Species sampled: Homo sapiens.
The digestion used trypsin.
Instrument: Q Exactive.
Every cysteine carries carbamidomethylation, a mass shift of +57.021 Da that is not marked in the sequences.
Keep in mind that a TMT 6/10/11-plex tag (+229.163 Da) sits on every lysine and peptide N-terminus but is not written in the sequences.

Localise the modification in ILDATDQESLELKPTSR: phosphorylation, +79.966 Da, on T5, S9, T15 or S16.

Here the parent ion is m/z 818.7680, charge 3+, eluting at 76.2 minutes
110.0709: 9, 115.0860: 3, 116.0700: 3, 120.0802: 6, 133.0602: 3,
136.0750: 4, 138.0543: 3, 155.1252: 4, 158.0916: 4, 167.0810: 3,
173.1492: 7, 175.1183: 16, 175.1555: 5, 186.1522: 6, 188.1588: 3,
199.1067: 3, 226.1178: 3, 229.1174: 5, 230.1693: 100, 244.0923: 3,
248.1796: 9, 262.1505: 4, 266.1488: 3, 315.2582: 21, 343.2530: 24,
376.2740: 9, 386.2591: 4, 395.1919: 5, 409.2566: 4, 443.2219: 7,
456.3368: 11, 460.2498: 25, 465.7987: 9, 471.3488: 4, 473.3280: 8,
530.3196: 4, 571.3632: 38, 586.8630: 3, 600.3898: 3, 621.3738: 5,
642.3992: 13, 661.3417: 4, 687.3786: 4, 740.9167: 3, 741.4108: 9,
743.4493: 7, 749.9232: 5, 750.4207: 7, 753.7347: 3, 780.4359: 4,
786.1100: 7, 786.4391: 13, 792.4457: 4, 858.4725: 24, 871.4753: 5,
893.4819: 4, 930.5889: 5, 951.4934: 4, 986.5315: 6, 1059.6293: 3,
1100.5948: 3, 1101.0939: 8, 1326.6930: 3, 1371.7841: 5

site: S9 | peptide: ILDATDQES(ph)LELKPTSR. Fits S9, not T5: b5 at 743.4493, b6 at 858.4725 and b7 at 986.5315. Modification at S9 explains y4 at 460.2498, y6++ at 465.7987 and y6 at 930.5889; modification at T15 does not. It is S9, and not S16, that fits y4 at 460.2498, y6++ at 465.7987 and y6 at 930.5889.

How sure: very strong, 99%
Fragment annotation: {"y1-NH3": 158.0916, "y1": 175.1183, "internal PT": 199.1067, "internal LD": 229.1174, "whole tag": 230.1693, "internal DQ": 244.0923, "y2": 262.1505, "a1": 315.2582, "b1": 343.2530, "y5++": 409.2566, "y4-NH3": 443.2219, "b2": 456.3368, "y4": 460.2498, "y6++": 465.7987, "internal LK": 471.3488, "y7++": 530.3196, "b3": 571.3632, "y8++": 586.8630, "internal ELK": 600.3898, "y9-H3PO4++": 621.3738, "b4": 642.3992, "b5": 743.4493, "y11-H3PO4++": 749.9232, "y11-H3PO4++ iso1": 750.4207, "precursor-H3PO4+++": 786.1100, "precursor-H3PO4+++ iso1": 786.4391, "b6": 858.4725, "y14-H3PO4++": 893.4819, "y6": 930.5889, "b7": 986.5315, "y7": 1059.6293}